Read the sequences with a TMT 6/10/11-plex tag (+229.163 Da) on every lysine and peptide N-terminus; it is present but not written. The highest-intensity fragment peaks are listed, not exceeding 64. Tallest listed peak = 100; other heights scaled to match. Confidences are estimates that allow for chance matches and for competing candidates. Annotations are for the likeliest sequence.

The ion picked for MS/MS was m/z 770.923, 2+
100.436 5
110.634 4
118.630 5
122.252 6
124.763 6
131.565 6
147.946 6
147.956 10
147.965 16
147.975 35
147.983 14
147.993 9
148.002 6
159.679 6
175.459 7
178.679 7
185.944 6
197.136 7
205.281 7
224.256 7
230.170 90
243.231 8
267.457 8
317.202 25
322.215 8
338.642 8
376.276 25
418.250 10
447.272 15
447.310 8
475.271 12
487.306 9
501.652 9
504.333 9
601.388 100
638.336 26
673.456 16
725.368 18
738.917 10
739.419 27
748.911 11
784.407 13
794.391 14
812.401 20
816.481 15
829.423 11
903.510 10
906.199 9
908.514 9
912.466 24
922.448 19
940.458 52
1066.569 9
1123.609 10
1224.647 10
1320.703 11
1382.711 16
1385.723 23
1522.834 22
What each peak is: 376.276 is y1; 447.310 is y2; 504.333 is y3; 601.388 is y4; 816.481 is y6; 903.510 is y7; 1066.569 is y8; 1123.609 is y9; 1224.647 is y10; 317.202 is b1; 418.250 is b2; 475.271 is b3; 638.336 is b4; 725.368 is b5; 812.401 is b6; 940.458 is b7; 487.306 is y3-NH3; 794.391 is b6-H2O; 922.448 is b7-H2O; 447.272 is a3; 784.407 is a6; 912.466 is a7; 230.170 is whole tag
Assignment: STGYSSQPGAK [near certain, 99%]
Calculated monoisotopic mass: 1539.8299 Da; Share of listed intensity explained: 59%; Bonds covered: 10 of 10; Taxon: Canis lupus; Observed mass: 1539.831 Da; Order not fixed by the main ion series: none

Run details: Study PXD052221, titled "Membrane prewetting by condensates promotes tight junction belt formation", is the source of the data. Taxonomy: Canis lupus familiaris. Conditions of this sample: strain: MDCK-II. Protein cleavage by trypsin. Analysis was carried out on Orbitrap Fusion Lumos.